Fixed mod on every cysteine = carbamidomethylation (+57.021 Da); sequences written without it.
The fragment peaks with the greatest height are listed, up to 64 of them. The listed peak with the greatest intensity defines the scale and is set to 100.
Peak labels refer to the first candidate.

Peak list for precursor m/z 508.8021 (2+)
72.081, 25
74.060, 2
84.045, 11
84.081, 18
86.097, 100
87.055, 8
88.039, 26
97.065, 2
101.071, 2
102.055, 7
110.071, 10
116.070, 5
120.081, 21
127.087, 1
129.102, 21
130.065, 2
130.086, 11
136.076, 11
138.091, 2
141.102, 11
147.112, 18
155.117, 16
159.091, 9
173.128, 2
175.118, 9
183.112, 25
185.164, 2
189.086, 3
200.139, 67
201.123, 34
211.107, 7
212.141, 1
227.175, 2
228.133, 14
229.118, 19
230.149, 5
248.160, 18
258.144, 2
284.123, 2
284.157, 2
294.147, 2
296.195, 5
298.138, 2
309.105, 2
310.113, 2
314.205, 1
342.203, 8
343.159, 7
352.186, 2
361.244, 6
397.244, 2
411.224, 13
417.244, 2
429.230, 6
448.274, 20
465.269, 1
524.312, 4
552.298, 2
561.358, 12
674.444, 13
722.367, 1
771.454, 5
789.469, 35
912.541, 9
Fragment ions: 74.060 immonium T; 84.081 immonium K-NH3; 86.097 immonium L/I; 87.055 a1+; 88.039 immonium D; 129.102 y1-H2O+; 130.086 y1-NH3+; 147.112 y1+; 173.128 internal LS-CO; 183.112 internal LS-H2O; 200.139 a2+; 201.123 internal LS; 211.107 b2-NH3+; 227.175 internal LL; 228.133 b2+; 229.118 internal LD; 230.149 y2-H2O+; 248.160 y2+; 296.195 internal LLS-H2O; 314.205 internal LLS; 342.203 internal LDL; 343.159 b3+; 361.244 y3+; 429.230 internal DLLS; 448.274 y4+; 552.298 b5-NH3+; 561.358 y5+; 674.444 y6+; 771.454 y7-H2O+; 789.469 y7+
Best match: NLDLLSLTK
Estimated confidence: very strong, 99%
Modifications: none
Molecular formula: C45H81N11O15
Calculated monoisotopic mass: 1015.5914 Da
Precursor mass error: -1.7 ppm
Share of listed intensity explained: 72%
Cleavages seen: 7 of 8
Residues the ladder does not order: N1-L2

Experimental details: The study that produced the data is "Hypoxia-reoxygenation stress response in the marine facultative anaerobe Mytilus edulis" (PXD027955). This sample is of Mytilus edulis origin. The protein sample was treated with trypsin for digestion. The instrument was Q Exactive.